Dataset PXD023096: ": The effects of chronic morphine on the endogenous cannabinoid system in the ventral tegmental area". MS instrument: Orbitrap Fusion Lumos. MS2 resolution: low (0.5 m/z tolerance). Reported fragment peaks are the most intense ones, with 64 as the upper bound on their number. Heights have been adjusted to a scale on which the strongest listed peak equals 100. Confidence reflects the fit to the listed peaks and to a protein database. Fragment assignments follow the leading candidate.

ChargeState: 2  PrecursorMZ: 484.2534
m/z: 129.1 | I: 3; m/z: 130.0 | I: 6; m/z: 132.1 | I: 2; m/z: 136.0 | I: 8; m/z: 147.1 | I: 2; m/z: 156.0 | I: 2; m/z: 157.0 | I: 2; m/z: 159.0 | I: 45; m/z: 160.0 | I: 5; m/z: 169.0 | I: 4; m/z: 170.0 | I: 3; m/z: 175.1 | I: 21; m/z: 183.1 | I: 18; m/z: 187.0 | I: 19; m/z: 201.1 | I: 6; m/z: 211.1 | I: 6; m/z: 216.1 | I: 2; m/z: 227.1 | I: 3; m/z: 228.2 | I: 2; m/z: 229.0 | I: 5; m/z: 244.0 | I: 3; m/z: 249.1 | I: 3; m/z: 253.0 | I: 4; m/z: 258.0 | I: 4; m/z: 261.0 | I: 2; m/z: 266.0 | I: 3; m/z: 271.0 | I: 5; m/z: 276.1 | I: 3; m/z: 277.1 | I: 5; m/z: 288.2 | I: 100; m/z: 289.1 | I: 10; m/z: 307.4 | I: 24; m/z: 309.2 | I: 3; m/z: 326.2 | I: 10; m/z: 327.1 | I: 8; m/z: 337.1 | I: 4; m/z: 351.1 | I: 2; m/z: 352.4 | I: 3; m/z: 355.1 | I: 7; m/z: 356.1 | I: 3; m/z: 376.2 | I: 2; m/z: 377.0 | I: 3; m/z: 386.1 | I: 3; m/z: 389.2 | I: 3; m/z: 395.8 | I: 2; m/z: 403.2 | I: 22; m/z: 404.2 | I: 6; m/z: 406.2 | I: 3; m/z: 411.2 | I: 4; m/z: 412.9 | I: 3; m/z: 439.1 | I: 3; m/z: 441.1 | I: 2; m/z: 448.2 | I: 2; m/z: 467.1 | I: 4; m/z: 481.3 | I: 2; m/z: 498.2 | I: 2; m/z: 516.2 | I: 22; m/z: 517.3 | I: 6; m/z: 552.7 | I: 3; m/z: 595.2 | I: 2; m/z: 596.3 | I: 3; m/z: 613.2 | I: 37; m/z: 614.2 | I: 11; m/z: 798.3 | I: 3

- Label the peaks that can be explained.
  175.1 y1, 288.2 y2, 403.2 y3, 516.2 y4, 613.2 y5, 307.4 y5 2+, 169.0 b2, 355.1 b3, 596.3 y5-NH3, 337.1 b3-H2O, 159.0 W immonium, 404.2 y3 iso1, 517.3 y4 iso1, 614.2 y5 iso1

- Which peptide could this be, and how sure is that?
  (-18.01)-EGWPLDIR
Confidence: 0.99

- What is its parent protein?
  Aconitate hydratase, mitochondrial (Aco2, Q9ER34), residues 371 to 378.